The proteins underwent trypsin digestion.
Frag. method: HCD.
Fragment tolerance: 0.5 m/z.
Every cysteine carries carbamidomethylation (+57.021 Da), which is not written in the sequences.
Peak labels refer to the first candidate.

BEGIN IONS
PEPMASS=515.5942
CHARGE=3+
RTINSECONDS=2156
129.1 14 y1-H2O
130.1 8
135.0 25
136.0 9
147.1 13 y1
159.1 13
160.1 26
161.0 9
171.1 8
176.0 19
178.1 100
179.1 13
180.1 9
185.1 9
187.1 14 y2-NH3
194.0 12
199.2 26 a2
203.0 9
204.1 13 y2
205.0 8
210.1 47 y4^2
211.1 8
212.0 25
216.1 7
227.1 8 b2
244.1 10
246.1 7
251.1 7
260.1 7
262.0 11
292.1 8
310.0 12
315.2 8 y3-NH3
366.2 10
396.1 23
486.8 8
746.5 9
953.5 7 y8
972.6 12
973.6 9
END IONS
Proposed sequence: IIDLHNQEYSQGK
Conf.: 99%
Calculated mass: 1543.7631 Da
Precursor error: -1.5 ppm
Explained intensity: 25%
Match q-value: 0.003
Order not fixed by the main ion series: D3-H5, N6-Y9, S10-Q11